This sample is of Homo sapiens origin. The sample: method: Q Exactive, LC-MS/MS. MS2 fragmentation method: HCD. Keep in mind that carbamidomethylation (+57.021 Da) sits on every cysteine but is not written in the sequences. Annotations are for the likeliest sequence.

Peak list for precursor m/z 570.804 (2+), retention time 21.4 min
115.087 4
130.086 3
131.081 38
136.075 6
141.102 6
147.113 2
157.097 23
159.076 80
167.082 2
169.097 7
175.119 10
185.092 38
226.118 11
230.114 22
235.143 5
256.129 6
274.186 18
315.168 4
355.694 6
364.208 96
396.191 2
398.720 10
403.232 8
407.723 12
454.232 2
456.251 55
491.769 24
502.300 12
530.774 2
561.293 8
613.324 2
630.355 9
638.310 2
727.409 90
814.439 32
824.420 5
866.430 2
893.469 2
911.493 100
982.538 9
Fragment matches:
y1 175.119
y2 274.186
y3 403.232
y4 502.300
y5 630.355
y6 727.409
y6(2+) 364.208
y7 814.439
y7(2+) 407.723
y8 911.493
y8(2+) 456.251
y9 982.538
y9(2+) 491.769
b2 159.076
b3 230.114
y5-NH3 613.324
y6-NH3(2+) 355.694
y7-H2O(2+) 398.720
b5-H2O 396.191
a2 131.081
internal AP-CO 141.102
internal PS-CO 157.097
internal PS-H2O 167.082
internal AP 169.097
internal PS 185.092
internal PQ 226.118
internal APS 256.129
internal PQVE 454.232
internal PSPQVE 638.310
Possible peptides:
1. SAAPSPQVEVR (0.99)
Molecular formula: C48H81N15O17; Calculated monoisotopic mass: 1139.5935 Da; Bonds covered: 9 of 10; Protein match: Unconventional myosin-XVIIIa (MYO18A, Q92614); Position in protein: 160-170; Observed mass: 1139.593 Da; Order not shown by the fragments: S1-A2